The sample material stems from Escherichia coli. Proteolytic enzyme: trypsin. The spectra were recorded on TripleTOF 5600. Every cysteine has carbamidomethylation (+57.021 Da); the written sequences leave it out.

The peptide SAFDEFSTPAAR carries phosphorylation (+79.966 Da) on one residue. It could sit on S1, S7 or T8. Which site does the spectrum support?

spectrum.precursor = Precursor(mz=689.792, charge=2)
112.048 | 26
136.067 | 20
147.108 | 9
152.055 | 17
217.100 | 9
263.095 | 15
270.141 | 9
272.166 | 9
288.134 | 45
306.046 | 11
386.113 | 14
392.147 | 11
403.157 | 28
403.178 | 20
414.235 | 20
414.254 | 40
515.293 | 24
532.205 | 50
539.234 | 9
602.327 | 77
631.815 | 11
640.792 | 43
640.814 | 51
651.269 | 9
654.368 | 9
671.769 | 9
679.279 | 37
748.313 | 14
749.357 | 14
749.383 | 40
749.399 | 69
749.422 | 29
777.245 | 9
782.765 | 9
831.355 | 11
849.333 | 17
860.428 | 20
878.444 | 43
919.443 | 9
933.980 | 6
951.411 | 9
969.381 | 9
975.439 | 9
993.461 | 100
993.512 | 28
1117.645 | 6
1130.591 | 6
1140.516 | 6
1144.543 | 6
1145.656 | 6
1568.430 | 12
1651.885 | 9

The modified site is S1, giving S[Phospho]AFDEFSTPAAR. A fit to y(6) at 602.327, y(7) at 749.399 and y(9) at 993.461 is obtained with S1 and not with S7. The assignment to S1 agrees with y(6) at 602.327, y(7) at 749.399 and y(9) at 993.461, while the assignment to T8 does not.

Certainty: confident
Fragment ions:
288.134 → b(3)-H3PO4
386.113 → b(3)
392.147 → internal FDE
403.157 → b(4)-H3PO4
515.293 → y(5)
532.205 → b(5)-H3PO4
602.327 → y(6)
640.792 → parent-H3PO4++
679.279 → b(6)-H3PO4
749.399 → y(7)
777.245 → b(6)
860.428 → y(8)-H2O
878.444 → y(8)
975.439 → y(9)-H2O
993.461 → y(9)
1140.516 → y(10)